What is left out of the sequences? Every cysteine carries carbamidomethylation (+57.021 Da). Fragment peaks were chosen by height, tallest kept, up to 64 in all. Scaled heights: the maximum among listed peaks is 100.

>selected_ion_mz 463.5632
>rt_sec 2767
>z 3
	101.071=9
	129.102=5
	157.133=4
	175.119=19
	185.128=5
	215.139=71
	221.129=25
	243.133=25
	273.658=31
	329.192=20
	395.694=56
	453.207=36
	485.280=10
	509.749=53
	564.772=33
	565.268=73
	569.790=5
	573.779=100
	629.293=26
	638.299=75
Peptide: LEQLDEDSQRR
Match probability: 99%
Chemical formula: C55H93N19O23
Calculated monoisotopic mass: 1387.6692 Da
Precursor error: -1.0 ppm
Explained intensity: 89%
Backbone bonds with an ion: 7 of 10
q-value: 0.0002
Fragment annotation:
ion	m/z
y9²⁺	573.78
y10²⁺	638.30
y9-NH3²⁺	565.27
a2	215.14
y6²⁺	395.69
y8²⁺	509.75
y7²⁺	453.21
y9-H2O²⁺	564.77
y4²⁺	273.66
y10-H2O²⁺	629.29
b2	243.13
y1	175.12
immonium Q	101.07

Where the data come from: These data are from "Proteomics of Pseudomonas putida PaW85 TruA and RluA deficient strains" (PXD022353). The biological material was derived from Pseudomonas putida KT2440. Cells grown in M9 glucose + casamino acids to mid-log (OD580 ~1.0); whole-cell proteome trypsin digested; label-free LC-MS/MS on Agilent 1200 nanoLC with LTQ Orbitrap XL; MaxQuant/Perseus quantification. The sample: strain: PaW85 (KT2440 isogenic); material: whole cells; genotype: rluA deletion; medium: M9 glucose + casamino acids; time: mid-log phase. Enzymatic digestion was performed using trypsin. The mass spectrometer was LTQ Orbitrap XL.